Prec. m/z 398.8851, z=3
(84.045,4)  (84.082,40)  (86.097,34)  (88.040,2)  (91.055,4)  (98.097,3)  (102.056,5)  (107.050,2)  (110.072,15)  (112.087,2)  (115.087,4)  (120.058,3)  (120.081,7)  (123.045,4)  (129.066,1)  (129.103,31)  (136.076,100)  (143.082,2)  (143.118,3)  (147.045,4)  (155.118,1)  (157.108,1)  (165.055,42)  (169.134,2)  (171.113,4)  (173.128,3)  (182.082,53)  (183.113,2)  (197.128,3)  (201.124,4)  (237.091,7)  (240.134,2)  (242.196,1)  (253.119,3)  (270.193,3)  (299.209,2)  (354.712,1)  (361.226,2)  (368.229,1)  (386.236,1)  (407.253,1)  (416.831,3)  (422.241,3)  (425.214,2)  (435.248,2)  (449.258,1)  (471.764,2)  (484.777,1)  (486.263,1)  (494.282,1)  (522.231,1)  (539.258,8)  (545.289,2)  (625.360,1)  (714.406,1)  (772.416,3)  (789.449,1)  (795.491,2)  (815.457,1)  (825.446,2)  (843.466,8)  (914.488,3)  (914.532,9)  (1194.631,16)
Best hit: KGLSKEEVAAY
Assignment confidence: 0.98
Lower-ranked matches: n/a
Mods: none
Monoisotopic mass: 1193.6292 Da
Mass error: +3.6 ppm
Protein match: Tetratricopeptide repeat protein 29 (TTC29, Q8NA56)
Position in protein: 50-60
Order taken from the database: K1-L3, K5-E7, V8-A9
Identified fragments:
136.076 Imm-Y
182.082 y1
84.082 Imm-K-NH3
86.097 Imm-L/I
1194.631 p
102.056 Imm-E
171.113 internal GL
84.045 Imm-E-H2O
115.087 internal AA-CO
201.124 internal LS
253.119 y2
143.118 internal GL-CO
772.416 b7
173.128 internal LS-CO
183.113 internal LS-H2O
143.082 internal AA
299.209 b3
471.764 b9 2+
625.360 b6-H2O
386.236 b4
368.229 b4-H2O

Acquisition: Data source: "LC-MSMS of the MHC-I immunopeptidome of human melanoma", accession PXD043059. Source organism: Homo sapiens. Recorded for this sample: extract: MHC class I immunoprecipitated peptides. The samples were not digested with a protease. Acquisition was done on orbitrap.